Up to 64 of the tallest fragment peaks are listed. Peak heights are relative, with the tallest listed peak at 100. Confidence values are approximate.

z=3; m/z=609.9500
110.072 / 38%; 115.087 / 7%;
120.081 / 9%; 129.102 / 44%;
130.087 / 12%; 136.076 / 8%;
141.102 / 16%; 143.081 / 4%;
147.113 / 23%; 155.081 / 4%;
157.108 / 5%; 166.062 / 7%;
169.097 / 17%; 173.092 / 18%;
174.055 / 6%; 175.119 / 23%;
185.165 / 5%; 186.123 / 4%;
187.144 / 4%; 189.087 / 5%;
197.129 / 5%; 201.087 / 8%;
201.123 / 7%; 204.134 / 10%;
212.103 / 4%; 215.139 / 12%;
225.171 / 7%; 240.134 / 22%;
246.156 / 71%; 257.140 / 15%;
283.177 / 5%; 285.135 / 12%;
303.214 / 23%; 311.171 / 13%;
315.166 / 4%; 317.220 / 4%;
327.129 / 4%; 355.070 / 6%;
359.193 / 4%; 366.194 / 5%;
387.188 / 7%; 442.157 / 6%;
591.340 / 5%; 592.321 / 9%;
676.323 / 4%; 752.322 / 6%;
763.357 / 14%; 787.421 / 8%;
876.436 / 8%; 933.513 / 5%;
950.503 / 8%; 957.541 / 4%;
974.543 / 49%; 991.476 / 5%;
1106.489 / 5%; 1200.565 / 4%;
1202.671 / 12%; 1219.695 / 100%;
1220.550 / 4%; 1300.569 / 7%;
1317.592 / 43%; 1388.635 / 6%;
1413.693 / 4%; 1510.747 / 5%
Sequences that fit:
  AEPAAAPNDDLSEEDKR [99%]
Modifications: none
Chemical formula: C74H118N22O32
Monoisotopic mass: 1826.8282 Da
Precursor mass error: -0.0 ppm
Matched intensity: 26%
Bond coverage: 11 of 16
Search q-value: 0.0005
From protein: 26S proteasome non-ATPase regulatory subunit 2 (LOC118269022, A0A2H1VIA1)
Stretches of unproven order: A1-E2, P3-A5, E13-D15
Matched peaks: y1-H2O at 157.108, a2 at 173.092, y1 at 175.119, b2 at 201.087, internal-PAA at 240.134, y2 at 303.214, internal-PAAA at 311.171, internal-PND at 327.129, internal-PNDD at 442.157, y5 at 676.323, y6 at 763.357, y7 at 876.436, y8 at 991.476, y9 at 1106.489, y10 at 1220.550, y11-NH3 at 1300.569, y11 at 1317.592, y12 at 1388.635

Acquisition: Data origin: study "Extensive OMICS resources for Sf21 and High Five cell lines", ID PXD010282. The study covers Spodoptera frugiperda and Trichoplusia ni. Sample conditions: strain: Sf21; material: cells; extract: tryptic peptides, high pH reversed-phase prefractionated; method: MaxQuant Andromeda peak list, HCD FTMS. The protein sample was treated with trypsin for digestion. Processing: isotope clusters collapsed and converted to charge 1; other peaks left as measured.